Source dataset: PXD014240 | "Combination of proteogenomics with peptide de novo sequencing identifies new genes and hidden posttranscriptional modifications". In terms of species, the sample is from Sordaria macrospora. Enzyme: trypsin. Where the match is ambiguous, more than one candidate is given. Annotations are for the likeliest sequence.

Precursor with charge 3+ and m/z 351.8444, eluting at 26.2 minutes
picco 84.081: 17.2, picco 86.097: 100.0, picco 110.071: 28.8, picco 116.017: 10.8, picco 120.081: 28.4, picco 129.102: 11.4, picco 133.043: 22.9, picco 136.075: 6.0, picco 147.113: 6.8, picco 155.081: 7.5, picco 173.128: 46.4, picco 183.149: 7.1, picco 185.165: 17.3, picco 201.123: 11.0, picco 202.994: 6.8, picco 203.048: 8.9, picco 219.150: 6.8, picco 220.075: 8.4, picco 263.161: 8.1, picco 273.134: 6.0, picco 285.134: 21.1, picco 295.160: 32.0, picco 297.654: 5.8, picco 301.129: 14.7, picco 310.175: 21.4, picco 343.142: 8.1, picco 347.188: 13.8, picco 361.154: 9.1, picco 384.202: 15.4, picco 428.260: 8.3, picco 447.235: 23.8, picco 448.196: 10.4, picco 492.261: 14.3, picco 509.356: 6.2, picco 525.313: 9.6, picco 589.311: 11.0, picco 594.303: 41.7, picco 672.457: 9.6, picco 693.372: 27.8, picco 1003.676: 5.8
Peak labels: 84.081 [imm. K-NH3] | 86.097 [imm. L/I] | 110.071 [imm. H] | 120.081 [imm. F] | 129.102 [y1-H2O] | 133.043 [a1] | 136.075 [imm. Y] | 147.113 [y1] | 173.128 [internal-SL-CO] | 201.123 [internal-SL] | 220.075 [a2] | 273.134 [internal-HY-CO] | 285.134 [internal-FH] | 297.654 [y4^2] | 301.129 [internal-HY] | 310.175 [y2] | 343.142 [b3-H2O] | 347.188 [y5^2] | 361.154 [b3] | 384.202 [internal-VFH] | 447.235 [y3] | 448.196 [internal-FHY] | 594.303 [y4] | 693.372 [y5]
Best candidate: C[+57.0215]SLVFHYK
Probability correct: 0.99
Mods: carbamidomethylation on C1
Molecular formula: C49H72N12O12S
Monoisotopic mass: 1052.5113 Da
Precursor mass error: +0.0 ppm
Bond coverage: 5 of 7
Source protein: Uncharacterized protein (SMACR_01474, A0A8S8ZUC3)
Protein positions: 766-773
Observed mass: 1052.511 Da
Order taken from the database: C1-L3